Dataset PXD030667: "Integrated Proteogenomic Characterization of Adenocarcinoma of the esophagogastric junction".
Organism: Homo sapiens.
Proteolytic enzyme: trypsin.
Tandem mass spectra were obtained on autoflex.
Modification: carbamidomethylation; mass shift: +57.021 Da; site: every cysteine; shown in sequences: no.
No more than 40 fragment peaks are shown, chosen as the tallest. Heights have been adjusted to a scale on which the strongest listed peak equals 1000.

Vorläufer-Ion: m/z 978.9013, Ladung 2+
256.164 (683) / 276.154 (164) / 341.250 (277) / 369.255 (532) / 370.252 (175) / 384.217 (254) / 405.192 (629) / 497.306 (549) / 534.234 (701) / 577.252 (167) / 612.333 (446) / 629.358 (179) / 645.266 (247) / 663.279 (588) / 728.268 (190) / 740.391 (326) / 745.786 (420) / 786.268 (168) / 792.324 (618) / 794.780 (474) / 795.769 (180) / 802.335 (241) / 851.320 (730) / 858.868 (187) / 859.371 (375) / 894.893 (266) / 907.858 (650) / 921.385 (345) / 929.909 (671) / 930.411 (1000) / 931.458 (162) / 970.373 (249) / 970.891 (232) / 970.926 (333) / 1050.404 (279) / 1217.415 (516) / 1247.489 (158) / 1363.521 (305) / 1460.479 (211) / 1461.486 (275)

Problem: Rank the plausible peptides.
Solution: AALIQDQS[Phospho]EEEEEEEK (firm)

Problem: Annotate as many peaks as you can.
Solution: b3 at 256.16, y2 at 276.15, b4 at 369.26, y3 at 405.19, b5 at 497.31, y4 at 534.23, b6 at 612.33, y5-H2O at 645.27, y5 at 663.28, b7 at 740.39, y12-H3PO4^2 at 745.79, y12-NH3^2 at 786.27, y6 at 792.32, y12^2 at 794.78, y13-H3PO4^2 at 802.34, y13^2 at 851.32, y14-H3PO4^2 at 858.87, y14-H3PO4^2 M+1 at 859.37, y14^2 at 907.86, prec-H3PO4^2 at 929.91, prec-H3PO4^2 M+1 at 930.41, prec-NH3^2 at 970.37, y8 at 1050.40, y9 at 1217.42, y10-H3PO4 at 1247.49, y11 at 1460.48, y11 M+1 at 1461.49